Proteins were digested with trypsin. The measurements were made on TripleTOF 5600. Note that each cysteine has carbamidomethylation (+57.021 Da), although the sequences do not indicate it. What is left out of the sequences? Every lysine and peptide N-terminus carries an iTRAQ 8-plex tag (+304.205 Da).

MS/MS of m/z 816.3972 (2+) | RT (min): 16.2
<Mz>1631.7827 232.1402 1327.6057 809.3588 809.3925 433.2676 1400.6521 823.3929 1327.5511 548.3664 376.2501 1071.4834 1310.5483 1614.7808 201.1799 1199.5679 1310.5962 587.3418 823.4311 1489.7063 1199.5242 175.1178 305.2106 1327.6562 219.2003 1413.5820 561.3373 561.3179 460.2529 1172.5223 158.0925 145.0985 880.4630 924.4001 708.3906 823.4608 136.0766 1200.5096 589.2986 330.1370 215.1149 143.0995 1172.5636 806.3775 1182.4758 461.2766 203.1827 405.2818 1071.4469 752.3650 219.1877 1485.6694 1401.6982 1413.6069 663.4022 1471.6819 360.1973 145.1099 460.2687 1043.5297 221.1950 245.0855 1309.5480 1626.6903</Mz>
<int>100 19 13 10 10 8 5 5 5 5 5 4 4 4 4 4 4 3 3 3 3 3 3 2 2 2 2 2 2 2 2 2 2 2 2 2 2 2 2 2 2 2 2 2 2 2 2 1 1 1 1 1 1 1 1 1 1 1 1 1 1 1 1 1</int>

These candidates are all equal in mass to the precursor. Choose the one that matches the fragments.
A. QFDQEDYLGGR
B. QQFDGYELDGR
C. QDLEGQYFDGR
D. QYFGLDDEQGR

Selected: B, QQFDGYELDGR.

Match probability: 0.99
Explained peaks: immonium Y 136.0766, y_1-17 158.0925, y_1 175.1178, y_2-17 215.1149, y_2 232.1402, y_3-17 330.1370, a_1 405.2818, b_1 433.2676, y_4 460.2529, b_2 561.3373, y_5 589.2986, b_3 708.3906, y_6 752.3650, y_7 809.3925, b_4 823.4311, b_5 880.4630, y_8 924.4001, b_6 1043.5297, y_9 1071.4834, b_7 1172.5636, y_10 1199.5242, b_9 1400.6521